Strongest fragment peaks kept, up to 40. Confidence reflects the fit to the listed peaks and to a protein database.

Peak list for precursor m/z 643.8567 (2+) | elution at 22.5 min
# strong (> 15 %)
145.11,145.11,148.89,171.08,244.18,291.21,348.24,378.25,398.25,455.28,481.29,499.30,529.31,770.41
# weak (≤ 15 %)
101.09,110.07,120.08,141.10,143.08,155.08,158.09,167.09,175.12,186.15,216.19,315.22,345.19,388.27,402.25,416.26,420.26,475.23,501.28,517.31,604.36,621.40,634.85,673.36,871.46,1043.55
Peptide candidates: {"[iTRAQ4plex]-VATTPGSPSLGR": 0.99}
Calculated mass: 1285.7112 Da; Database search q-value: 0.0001; Protein's organism: Homo sapiens; Precursor neutral mass: 1285.699 Da
Ions assigned:
175.12 → y1
529.31 → y5
673.36 → y7
770.41 → y8
871.46 → y9
1043.55 → y11
244.18 → b1
315.22 → b2
416.26 → b3
517.31 → b4
158.09 → y1-NH3
398.25 → b3-H2O
499.30 → b4-H2O
216.19 → a1
388.27 → a3
634.85 → parent-H2O(2+)
155.08 → PG internal

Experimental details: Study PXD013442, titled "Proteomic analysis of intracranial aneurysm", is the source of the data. Sample species: Homo sapiens. Conditions of this sample: material: brain vessel tissue; groups in itraq mix: control and three intracranial aneurysm subgroups (pooled). The proteins underwent trypsin digestion. The instrument was LTQ Orbitrap, and the fragmentation method was HCD.